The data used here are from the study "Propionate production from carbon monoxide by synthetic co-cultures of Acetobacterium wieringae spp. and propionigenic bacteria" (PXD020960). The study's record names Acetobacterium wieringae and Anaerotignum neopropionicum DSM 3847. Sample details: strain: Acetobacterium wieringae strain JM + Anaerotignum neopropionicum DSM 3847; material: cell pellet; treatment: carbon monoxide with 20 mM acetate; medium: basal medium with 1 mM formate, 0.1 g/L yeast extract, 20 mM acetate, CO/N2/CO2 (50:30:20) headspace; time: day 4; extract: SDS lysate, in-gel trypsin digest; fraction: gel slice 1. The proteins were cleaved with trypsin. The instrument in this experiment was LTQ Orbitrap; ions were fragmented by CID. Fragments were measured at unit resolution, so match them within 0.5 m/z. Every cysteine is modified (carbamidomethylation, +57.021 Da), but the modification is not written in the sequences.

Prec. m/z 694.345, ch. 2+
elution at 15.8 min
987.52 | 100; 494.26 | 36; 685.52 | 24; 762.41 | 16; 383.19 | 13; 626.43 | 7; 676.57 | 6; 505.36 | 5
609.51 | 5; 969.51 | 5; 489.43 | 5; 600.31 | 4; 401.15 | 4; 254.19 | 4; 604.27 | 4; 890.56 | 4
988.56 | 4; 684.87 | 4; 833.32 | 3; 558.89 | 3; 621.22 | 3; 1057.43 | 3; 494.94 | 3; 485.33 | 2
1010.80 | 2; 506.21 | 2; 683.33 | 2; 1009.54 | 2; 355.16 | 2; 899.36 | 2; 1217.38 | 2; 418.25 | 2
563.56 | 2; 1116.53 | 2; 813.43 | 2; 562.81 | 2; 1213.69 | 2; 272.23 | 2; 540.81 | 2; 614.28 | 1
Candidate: GLTEPGAGTDASGVR (0.99)
Molecular formula: C56H94N18O23
Theoretical neutral mass: 1386.6739 Da
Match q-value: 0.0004
Protein match: Acyl-CoA dehydrogenase (acdA_1, A0A136WBL6)
Species: Anaerotignum neopropionicum
Residues the ladder does not order: G1-L2, G13-V14
Peak annotations: 254.19 [b3-H2O], 272.23 [b3], 383.19 [b4-H2O], 418.25 [y4], 485.33 [y11-H2O^2], 489.43 [y5], 494.26 [y11^2], 558.89 [y12^2], 600.31 [y13-H2O^2], 604.27 [y6], 609.51 [y13^2], 626.43 [b7], 683.33 [b8], 685.52 [parent-H2O^2], 762.41 [y8], 833.32 [y9], 890.56 [y10], 899.36 [b10], 969.51 [y11-H2O], 987.52 [y11], 988.56 [y11 isotope], 1057.43 [b12], 1213.69 [b14]